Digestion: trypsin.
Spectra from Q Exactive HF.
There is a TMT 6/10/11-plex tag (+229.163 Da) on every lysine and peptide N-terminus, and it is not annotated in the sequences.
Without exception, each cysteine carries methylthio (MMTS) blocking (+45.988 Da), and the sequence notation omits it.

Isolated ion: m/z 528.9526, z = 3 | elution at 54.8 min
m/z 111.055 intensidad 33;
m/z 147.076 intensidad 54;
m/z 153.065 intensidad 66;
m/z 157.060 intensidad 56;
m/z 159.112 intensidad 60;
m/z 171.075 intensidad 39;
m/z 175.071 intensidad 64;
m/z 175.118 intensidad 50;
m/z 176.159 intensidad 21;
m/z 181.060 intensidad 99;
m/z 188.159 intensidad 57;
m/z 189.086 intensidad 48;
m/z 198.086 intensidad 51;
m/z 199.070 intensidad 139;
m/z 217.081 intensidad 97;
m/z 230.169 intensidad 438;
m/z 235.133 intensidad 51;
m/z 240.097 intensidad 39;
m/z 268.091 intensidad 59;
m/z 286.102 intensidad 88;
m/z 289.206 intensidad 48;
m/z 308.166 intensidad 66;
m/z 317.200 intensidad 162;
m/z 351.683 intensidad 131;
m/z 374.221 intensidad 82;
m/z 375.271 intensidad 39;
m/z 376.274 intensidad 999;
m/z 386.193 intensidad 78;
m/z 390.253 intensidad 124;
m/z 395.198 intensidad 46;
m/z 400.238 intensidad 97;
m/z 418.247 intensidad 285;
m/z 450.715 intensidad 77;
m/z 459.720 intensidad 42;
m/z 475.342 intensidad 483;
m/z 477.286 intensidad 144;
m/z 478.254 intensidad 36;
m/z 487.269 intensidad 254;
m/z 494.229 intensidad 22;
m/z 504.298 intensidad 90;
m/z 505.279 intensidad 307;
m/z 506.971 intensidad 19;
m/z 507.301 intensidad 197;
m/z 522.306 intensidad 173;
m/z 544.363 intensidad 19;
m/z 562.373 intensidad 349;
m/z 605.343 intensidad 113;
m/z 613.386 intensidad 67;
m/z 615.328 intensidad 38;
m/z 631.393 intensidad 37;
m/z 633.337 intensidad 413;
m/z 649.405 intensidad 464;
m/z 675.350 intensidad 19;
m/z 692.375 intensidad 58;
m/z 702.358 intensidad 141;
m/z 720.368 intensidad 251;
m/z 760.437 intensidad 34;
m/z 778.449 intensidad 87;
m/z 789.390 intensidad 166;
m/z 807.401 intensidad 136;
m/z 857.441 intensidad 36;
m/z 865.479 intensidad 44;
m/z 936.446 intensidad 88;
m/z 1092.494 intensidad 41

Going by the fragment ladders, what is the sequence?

At charge 3+, a precursor m/z of 528.9526 gives a neutral mass of 1583.836 Da.

Reading from the C-terminal end, the y series starts at water plus a proton (19.018):
y1 376.274: +357.256 = K(+229.16)
y2 475.342: +99.068 = V
y3 562.373: +87.031 = S
y4 649.405: +87.032 = S
y5 778.449: +129.044 = E
y6 865.479: +87.030 = S
Delta mass, final y ion to intact peptide (MH+): 719.36 = an unread stretch

b series (read from the N-terminus; start 1.007, a proton):
b1 317.200: +316.193 = S with the terminal +229.16
b2 418.247: +101.047 = T
b3 505.279: +87.032 = S
b4 633.337: +128.058 = Q
b5 720.368: +87.031 = S
b6 807.401: +87.033 = S
b7 936.446: +129.045 = E

STSQSSESSVK, calculated mass 1583.841 Da, is the peptide that was matched.

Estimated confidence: almost certain, 99%
Marked peaks:
  376.274 y1
  475.342 y2
  562.373 y3
  649.405 y4
  778.449 y5
  865.479 y6
  317.200 b1
  418.247 b2
  505.279 b3
  633.337 b4
  720.368 b5
  807.401 b6
  936.446 b7
  544.363 y3-H2O
  631.393 y4-H2O
  760.437 y5-H2O
  400.238 b2-H2O
  487.269 b3-H2O
  615.328 b4-H2O
  702.358 b5-H2O
  789.390 b6-H2O
  1092.494 b9-H2O
  289.206 a1
  390.253 a2
  477.286 a3
  605.343 a4
  692.375 a5
  147.076 int SS-CO
  157.060 int SS-H2O
  171.075 int TS-H2O
  175.071 int SS
  189.086 int TS
  199.070 int SE-H2O
  217.081 int SE
  230.169 tag ion